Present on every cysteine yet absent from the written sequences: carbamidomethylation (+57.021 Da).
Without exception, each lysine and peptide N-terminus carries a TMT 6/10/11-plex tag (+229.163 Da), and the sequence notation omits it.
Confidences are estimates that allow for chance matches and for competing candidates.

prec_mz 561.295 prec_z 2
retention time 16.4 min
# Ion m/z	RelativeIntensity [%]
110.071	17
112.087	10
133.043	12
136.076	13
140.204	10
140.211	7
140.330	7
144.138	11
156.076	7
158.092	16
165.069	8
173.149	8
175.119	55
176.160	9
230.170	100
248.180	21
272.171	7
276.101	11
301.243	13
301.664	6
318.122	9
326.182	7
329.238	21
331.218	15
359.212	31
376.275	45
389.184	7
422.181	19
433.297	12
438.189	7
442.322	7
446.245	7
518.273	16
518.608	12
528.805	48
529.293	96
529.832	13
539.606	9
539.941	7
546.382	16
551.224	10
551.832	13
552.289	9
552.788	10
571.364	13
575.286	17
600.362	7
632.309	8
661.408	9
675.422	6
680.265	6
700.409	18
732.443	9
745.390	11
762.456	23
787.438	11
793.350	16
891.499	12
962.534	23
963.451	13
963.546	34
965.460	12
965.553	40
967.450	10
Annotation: 175.119 (y1), 422.181 (y3), 551.224 (y4), 680.265 (y5), 793.350 (y6), 329.238 (b1), 442.322 (b2), 571.364 (b3), 700.409 (b4), 787.438 (b5), 158.092 (y1-NH3), 318.122 (y2-NH3), 301.243 (a1), 552.289 (p-H2O^2), 112.087 (R-NH3 immonium), 133.043 (C(cam) immonium), 230.170 (cleaved tag), 552.788 (p-H2O^2 isotope)
Putative peptide: VLEESCR
Reliability: 99%
Could also be: none in contention
Modifications: only the fixed ones
Formula: C43[13C]4H81N12[15N]O16S
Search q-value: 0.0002
Order taken from the database: none

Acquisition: The sample material stems from Oceanidesulfovibrio marinus. The sample: run type: fraction series; strain: CS1; material: cells. Digestion protease: trypsin. How were the spectra acquired? On Q Exactive Plus, using HCD.